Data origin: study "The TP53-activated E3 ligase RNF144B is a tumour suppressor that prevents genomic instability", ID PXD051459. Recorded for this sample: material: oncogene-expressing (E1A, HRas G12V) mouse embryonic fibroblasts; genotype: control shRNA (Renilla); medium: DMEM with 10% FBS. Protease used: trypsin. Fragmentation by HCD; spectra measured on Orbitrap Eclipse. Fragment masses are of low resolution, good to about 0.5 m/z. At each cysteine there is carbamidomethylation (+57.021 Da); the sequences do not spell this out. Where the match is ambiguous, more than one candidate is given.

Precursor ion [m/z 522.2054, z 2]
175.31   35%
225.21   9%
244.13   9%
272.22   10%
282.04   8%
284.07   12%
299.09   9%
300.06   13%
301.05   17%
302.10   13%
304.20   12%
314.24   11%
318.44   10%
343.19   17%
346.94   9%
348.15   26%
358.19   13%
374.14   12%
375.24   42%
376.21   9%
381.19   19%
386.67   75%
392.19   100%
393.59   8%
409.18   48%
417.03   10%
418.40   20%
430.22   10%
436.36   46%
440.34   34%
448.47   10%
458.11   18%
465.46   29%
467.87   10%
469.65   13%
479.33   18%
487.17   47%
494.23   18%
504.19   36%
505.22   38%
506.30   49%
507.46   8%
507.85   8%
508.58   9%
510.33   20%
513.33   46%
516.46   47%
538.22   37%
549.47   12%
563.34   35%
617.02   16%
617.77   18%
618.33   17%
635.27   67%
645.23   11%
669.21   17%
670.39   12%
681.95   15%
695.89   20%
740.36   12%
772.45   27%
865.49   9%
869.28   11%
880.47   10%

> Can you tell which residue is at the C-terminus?
R (arginine).

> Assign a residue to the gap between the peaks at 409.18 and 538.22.
Here the gap is 129.04, a match for glutamate (E) with its residue mass of 129.04.

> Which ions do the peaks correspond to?
y1 = 175.31, a2 = 244.13, b2 = 272.22, y2 = 304.20, y3-NH3 = 358.19, y3 = 375.24, y3 13C = 376.21, a3 = 381.19, y6^2 = 386.67, b3-NH3 = 392.19, b3 = 409.18, y4 = 506.30, y4 13C = 507.46, p-H2O^2 = 513.33, b4 = 538.22, y5-NH3 = 618.33, y5 = 635.27, b5 = 669.21, b6 = 740.36, y6 = 772.45, b7 = 869.28

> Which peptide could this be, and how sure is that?
  (pyro)-QCHEMAER (very strong, 99%)

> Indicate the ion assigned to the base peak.
The identity of the m/z 392.19 peak is b3-NH3: the first 3 residues (QCH), charge 1+ after loss of ammonia.

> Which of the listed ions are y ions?
y1, y2, y3, y4, y5 and y6.

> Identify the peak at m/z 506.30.
m/z: 506.30 | Ion: y4 | Description: the last 4 residues (MAER), charge 1+